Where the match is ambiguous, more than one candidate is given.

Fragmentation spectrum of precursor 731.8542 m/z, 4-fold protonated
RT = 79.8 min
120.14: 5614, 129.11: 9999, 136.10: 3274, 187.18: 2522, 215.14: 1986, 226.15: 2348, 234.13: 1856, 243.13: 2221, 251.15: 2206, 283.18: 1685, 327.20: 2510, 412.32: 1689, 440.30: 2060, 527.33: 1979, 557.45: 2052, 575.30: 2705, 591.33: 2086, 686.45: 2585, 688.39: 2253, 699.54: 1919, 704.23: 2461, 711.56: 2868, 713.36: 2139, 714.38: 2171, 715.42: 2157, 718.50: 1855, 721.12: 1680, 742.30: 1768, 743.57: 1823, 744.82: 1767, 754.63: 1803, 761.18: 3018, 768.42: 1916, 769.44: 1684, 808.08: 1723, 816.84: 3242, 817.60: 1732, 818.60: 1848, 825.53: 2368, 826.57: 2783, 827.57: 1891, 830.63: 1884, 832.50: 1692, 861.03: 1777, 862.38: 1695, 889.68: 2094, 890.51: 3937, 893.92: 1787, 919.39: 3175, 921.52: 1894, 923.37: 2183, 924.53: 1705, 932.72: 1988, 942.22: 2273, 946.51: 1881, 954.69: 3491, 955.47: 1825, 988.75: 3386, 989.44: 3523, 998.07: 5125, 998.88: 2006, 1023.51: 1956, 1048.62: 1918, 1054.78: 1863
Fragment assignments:
  234.13 y2
  591.33 y5
  704.23 y6
  832.50 y7
  919.39 y8
  1048.62 y9
  711.56 y12²⁺
  761.18 y13²⁺
  825.53 y14²⁺
  954.69 y16²⁺
  998.07 y17²⁺
  1054.78 y18²⁺
  575.30 b6
  688.39 b7
  129.11 y1-H2O
  743.57 b14-H2O²⁺
Putative IDs:
  MGSSLVIEISEEEVNKMESQLQNDSK	near certain
Modified residues: none
Error: +2.9 ppm
Explained intensity: 31%
Bonds covered: 14 of 25
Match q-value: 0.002
Protein's organism: Homo sapiens

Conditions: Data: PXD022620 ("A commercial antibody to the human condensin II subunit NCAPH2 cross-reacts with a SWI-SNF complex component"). The sample originates from Homo sapiens. Recorded for this sample: extract: on-bead tryptic digest of immunoprecipitate; method: Orbitrap Fusion. Digestion enzyme: trypsin. Fragmentation mode: HCD. Low-resolution MS/MS; allow 0.5 m/z on fragment masses.